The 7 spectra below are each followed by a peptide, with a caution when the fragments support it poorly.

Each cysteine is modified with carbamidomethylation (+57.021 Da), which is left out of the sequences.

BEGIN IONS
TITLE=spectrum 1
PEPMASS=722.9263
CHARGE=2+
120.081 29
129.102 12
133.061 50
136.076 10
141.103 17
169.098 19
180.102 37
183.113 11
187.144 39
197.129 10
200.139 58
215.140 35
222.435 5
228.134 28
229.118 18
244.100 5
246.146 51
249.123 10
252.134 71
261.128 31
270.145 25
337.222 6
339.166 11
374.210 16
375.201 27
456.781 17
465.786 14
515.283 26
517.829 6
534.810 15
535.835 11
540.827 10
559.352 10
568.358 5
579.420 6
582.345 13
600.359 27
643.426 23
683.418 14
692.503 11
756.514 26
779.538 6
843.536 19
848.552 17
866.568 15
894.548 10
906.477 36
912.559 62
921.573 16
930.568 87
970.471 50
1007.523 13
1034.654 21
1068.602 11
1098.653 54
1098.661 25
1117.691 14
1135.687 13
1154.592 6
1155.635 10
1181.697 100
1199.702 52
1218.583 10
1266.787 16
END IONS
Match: no peptide assigned

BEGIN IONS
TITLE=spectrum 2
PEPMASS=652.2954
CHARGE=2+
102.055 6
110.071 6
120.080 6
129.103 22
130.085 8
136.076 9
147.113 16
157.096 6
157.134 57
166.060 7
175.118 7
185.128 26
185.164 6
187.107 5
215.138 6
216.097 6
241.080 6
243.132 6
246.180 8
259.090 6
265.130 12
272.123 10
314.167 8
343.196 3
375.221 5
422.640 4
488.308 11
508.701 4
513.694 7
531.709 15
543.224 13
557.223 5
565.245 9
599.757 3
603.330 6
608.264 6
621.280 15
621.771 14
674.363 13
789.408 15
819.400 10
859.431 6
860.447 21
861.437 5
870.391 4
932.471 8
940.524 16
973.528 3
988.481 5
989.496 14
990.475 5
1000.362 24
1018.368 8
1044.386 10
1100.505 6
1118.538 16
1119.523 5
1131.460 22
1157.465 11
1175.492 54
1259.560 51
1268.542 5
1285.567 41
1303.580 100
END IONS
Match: [Acetyl]-MDAPEDDLDIK 0.50
Peak labels: 147.11 is y1, 375.22 is y3, 488.31 is y4, 603.33 is y5, 1044.39 is b9, 1157.47 is b10, 129.10 is y1-H2O, 130.09 is y1-NH3, 1303.58 is prec, 102.06 is immonium E

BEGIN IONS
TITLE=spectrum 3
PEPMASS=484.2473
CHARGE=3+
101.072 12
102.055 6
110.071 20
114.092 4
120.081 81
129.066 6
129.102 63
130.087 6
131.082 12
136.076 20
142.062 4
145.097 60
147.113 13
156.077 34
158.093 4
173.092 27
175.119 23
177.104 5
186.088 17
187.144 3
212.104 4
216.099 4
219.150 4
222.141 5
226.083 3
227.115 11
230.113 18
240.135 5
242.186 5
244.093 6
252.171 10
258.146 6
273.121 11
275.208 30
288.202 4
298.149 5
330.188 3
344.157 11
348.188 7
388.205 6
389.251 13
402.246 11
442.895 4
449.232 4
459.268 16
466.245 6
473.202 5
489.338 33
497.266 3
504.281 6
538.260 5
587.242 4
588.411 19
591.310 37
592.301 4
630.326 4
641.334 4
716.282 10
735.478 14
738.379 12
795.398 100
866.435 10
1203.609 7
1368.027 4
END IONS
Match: unknown

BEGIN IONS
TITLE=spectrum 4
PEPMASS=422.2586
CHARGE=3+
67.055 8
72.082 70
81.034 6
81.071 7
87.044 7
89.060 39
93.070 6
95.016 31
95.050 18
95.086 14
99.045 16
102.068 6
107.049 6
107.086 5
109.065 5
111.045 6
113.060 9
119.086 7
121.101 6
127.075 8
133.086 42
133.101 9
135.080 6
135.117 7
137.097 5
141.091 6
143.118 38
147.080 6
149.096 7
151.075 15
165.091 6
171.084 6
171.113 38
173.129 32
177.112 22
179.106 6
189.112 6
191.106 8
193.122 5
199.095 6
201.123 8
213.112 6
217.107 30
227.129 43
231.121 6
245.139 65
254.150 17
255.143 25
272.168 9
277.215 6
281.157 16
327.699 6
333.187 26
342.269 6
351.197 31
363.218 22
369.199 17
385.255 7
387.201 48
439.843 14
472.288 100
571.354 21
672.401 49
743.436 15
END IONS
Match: no peptide assigned

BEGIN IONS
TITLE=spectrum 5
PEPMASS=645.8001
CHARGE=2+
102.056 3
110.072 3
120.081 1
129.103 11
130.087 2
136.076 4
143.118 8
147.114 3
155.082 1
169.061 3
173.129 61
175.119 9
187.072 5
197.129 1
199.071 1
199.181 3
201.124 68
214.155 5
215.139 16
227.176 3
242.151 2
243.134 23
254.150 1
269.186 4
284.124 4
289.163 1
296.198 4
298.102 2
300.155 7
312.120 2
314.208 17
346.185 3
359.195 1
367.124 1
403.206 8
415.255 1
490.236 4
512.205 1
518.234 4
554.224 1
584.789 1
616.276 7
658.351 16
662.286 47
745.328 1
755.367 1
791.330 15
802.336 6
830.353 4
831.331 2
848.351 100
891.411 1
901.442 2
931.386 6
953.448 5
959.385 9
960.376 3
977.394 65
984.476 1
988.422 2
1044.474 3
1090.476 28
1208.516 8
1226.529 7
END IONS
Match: not identified

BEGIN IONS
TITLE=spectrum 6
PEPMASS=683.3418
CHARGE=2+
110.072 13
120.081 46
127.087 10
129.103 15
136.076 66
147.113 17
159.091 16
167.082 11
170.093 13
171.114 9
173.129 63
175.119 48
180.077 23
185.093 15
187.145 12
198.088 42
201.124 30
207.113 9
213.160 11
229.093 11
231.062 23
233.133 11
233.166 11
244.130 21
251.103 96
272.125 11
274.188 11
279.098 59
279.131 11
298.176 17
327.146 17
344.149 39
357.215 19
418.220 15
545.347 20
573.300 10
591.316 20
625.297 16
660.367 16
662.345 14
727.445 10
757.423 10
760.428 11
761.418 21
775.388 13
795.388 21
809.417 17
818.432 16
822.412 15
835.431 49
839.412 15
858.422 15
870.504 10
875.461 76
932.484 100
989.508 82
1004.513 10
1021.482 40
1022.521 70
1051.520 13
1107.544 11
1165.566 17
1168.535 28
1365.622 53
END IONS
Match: unidentified

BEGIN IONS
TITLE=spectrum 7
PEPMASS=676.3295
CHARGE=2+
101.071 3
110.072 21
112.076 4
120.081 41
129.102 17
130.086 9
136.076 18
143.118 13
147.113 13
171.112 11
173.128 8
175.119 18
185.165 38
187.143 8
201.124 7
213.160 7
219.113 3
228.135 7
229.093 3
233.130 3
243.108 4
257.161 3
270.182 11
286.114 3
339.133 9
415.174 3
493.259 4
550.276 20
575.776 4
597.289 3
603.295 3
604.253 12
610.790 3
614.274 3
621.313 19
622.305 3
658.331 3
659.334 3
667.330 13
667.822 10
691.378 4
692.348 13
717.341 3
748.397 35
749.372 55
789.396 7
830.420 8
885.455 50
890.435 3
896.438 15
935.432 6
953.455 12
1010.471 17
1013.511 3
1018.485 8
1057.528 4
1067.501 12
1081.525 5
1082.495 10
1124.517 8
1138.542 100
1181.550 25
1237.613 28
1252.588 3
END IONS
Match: unassigned

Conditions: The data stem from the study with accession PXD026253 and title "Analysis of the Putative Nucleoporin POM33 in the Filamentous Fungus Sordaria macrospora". Species sampled: Sordaria macrospora. Proteins were proteolysed with trypsin. The peptides were measured on Q Exactive HF. Where isotope peaks gave a fragment's charge, it was converted to its singly charged m/z.